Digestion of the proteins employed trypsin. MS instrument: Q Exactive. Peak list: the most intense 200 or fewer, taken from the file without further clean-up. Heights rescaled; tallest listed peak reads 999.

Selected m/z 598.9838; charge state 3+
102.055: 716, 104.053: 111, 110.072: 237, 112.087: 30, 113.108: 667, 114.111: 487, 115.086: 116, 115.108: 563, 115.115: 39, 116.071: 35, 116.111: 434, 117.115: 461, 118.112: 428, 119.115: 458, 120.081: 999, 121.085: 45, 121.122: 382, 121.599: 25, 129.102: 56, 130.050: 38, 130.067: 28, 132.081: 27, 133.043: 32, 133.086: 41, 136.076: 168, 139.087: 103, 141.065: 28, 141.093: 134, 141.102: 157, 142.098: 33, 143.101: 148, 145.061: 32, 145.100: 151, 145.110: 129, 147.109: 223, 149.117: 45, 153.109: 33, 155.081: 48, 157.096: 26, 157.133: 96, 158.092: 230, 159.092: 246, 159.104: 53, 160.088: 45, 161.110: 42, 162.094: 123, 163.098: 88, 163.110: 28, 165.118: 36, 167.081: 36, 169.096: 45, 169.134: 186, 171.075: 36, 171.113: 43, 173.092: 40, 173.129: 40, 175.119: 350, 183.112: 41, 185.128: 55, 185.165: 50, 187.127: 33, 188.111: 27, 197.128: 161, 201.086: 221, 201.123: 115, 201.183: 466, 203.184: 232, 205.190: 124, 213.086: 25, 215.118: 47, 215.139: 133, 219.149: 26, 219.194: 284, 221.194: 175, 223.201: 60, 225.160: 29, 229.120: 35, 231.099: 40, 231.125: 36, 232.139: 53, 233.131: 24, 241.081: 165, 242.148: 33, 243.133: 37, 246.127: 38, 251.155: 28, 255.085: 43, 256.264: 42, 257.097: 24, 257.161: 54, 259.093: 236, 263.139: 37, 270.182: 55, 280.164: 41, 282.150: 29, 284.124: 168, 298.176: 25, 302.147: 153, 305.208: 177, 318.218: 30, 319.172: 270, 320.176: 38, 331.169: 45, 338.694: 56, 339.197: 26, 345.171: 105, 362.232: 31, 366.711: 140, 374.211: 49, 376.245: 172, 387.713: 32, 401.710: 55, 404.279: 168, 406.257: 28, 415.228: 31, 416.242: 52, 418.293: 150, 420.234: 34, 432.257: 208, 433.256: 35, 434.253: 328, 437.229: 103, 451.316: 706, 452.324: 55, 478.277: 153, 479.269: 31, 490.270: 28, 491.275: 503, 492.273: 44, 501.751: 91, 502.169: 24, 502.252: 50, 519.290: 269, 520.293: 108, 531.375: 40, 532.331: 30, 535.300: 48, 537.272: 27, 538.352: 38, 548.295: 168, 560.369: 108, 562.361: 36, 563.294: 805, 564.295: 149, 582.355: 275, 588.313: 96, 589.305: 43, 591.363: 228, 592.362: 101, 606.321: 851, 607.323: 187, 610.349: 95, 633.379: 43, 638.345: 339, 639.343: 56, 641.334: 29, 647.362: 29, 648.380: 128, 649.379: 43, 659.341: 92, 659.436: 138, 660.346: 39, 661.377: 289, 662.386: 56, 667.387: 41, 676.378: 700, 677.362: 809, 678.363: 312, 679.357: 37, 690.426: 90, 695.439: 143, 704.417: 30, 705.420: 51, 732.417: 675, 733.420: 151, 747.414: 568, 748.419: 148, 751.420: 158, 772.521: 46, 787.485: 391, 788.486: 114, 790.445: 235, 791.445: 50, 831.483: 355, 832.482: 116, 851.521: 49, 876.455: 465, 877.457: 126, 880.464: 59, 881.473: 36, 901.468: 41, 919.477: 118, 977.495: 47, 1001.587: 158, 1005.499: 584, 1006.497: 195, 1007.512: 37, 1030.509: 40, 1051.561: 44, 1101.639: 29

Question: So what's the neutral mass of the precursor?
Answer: The calculation (m/z − 1.00728) × 3 returns 1793.930 Da.

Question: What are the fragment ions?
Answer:
ion	m/z
y6	606.321
y7	677.362
b2	563.294
immonium E	102.055
b3	676.378
reporter ion	113.108
b6	1005.499
b4	747.414
reporter ion	115.108
reporter ion	114.111
b5	876.455
reporter ion	117.115
reporter ion	119.115
reporter ion	116.111
reporter ion	118.112
reporter ion	121.122
y1	175.119
b1	434.253
y7 iso1	678.363
y3	319.172
y5	519.290
y8	790.445
y1-NH3	158.092
y4	432.257
b6 iso1	1006.497
y6 iso1	607.323
y3-NH3	302.147
b2 iso1	564.295
b4 iso1	748.419
a3	648.380
b5 iso1	877.457
y9	919.477
y5 iso1	520.293
y6-H2O	588.313
y7-H2O	659.341
y2	232.139
y8 iso1	791.445
a2	535.300
y2-NH3	215.118
y3²⁺	160.088
a3 iso1	649.379
y9-H2O	901.468
y10-H2O	1030.509
reporter ion	115.115
y7-H2O iso1	660.346
y3 iso1	320.176
y4 iso1	433.256
y4-NH3	415.228
immonium R-NH3	112.087
a1	406.257

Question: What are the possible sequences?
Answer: (+304.21)-EELAEELASSLSGR (prob. 99%)
Probably mixed in: (+304.21)-ADGLAVIGVLMK(+304.21), charge 3, m/z 599.04; its peaks: y1 451.316, b2 491.275, b3 548.295, y2 582.355, b4 661.377, y3 695.439, b5 732.417, b6 831.483, b8 1001.587